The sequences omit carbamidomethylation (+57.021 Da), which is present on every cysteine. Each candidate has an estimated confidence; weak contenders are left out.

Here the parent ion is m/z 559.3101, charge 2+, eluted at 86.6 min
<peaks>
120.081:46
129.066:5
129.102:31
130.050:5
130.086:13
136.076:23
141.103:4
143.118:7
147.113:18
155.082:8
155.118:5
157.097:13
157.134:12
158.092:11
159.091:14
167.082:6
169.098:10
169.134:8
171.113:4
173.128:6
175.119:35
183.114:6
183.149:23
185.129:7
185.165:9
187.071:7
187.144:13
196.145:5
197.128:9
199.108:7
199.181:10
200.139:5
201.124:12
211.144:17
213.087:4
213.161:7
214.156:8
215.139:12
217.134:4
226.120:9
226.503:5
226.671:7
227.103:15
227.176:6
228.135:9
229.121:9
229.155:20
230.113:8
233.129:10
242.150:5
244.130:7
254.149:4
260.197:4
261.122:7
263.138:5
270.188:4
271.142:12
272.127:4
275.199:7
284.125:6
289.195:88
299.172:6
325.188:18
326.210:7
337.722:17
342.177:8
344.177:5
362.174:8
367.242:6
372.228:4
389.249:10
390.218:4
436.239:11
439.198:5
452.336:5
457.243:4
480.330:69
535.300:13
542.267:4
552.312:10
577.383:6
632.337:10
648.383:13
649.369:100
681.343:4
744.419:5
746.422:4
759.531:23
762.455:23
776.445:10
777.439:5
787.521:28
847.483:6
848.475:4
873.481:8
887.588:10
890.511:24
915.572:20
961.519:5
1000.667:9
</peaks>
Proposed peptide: [+43.0058]-LNAQLVFGGR
Est. probability: 75%
Could also be: none in contention
Peak annotations: 120.081 immonium F, 129.102 a1, 157.097 b1, 158.092 y1-NH3, 175.119 y1, 271.142 b2, 342.177 b3, 535.300 y5, 648.383 y6, 776.445 y7, 847.483 y8, 961.519 y9

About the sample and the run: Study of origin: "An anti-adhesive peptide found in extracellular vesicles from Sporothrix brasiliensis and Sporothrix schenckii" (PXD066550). Sample: Sporothrix sp. The peptides come from proteins digested with trypsin. Which instrument and fragmentation? Orbitrap Exploris 480 and HCD.